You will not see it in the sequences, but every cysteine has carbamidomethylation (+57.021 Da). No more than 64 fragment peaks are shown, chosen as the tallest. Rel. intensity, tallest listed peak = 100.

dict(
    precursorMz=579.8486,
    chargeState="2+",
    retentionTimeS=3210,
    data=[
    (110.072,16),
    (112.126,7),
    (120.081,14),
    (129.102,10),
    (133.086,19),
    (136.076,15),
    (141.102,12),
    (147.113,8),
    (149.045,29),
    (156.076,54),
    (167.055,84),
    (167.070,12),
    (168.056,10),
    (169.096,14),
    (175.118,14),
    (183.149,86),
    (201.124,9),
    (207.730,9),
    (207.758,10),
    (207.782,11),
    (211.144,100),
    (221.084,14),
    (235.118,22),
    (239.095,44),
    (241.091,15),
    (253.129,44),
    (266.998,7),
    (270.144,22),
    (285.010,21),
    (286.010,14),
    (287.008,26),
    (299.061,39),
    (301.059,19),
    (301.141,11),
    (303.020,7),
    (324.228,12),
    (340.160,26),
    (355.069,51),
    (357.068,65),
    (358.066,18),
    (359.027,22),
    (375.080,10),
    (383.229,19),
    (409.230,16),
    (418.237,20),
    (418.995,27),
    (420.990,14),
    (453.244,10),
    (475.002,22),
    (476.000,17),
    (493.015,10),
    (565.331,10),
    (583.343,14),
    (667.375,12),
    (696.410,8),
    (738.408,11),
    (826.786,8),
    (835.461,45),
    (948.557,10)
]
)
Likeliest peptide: LPLPATLISPH
Confidence: 99%
Modifications: none | Precursor error: +1.6 ppm | Cleavages seen: 8 of 10 | Precursor neutral mass: 1157.683 Da
Marked peaks: immonium H (110.072); y1+ (156.076); a2+ (183.149); b2+ (211.144); y2-H2O+ (235.118); y2+ (253.129); int. PAT (270.144); b3+ (324.228); y3+ (340.160); int. LPAT (383.229); y8-H2O++ (409.230); y8++ (418.237); y4+ (453.244); int. PATLIS (583.343); y6+ (667.375); y7+ (738.408); y8+ (835.461); y9+ (948.557)

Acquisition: Digestion protease: trypsin. The fragmentation method was HCD, and the measurements were made on Q Exactive.